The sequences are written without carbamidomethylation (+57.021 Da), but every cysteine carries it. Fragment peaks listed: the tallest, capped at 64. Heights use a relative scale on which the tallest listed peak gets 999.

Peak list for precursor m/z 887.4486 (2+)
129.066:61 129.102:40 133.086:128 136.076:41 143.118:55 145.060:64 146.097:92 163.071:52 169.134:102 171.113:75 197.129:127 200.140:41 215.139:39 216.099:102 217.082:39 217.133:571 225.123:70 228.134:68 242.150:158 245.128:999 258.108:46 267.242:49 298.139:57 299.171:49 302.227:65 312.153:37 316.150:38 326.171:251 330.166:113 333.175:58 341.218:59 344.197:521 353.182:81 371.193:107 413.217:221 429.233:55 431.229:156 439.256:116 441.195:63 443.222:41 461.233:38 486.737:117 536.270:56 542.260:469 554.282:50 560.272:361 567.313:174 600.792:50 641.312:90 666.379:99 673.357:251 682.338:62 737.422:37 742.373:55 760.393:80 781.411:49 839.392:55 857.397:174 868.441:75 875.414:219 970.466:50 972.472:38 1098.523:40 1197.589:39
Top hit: [Delta:H(2)C(2)]-AFVSELSDPVELQVAGS
P(correct): 0.90
Lower-ranked matches: none in contention
Calculated mass: 1772.8832 Da; Bonds covered: 11 of 16; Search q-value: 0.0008; Residues whose order the peaks leave open: A1-F2, V10-L12, V14-A15, G16-S17
Assignments: 129.066 [internal AG] | 143.118 [internal VA-CO] | 145.060 [y2-H2O+] | 163.071 [y2+] | 169.134 [internal PV-CO] | 171.113 [internal VA] | 197.129 [internal PV] | 200.140 [internal QV-CO] | 216.099 [y3-H2O+] | 217.082 [internal SE] | 217.133 [a2+] | 228.134 [internal QV] | 242.150 [internal LQ] | 245.128 [b2+] | 298.139 [internal VSE-H2O] | 299.171 [internal QVA] | 312.153 [internal DPV] | 316.150 [internal VSE] | 326.171 [internal PVE] | 330.166 [internal SEL] | 333.175 [y4+] | 341.218 [internal LQV] | 344.197 [b3+] | 353.182 [internal ELQ-H2O] | 371.193 [internal ELQ] | 413.217 [b4-H2O+] | 429.233 [internal VSEL] | 431.229 [b4+] | 439.256 [internal PVEL] | 441.195 [internal DPVE] | 443.222 [y5-H2O+] | 461.233 [y5+] | 542.260 [b5-H2O+] | 560.272 [b5+] | 567.313 [internal PVELQ] | 666.379 [internal PVELQV] | 673.357 [b6+] | 742.373 [b7-H2O+] | 760.393 [b7+] | 857.397 [b8-H2O+] | 875.414 [b8+] | 972.472 [b9+] | 1197.589 [y12-NH3+]

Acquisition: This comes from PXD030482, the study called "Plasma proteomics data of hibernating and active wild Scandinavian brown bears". The analysed material came from Ursus arctos arctos. The sample: material: blood plasma (EDTA); extract: 50K MWCO filter permeate. Proteins were digested with trypsin. Instrument used: Q Exactive HF. Fragmentation used: HCD.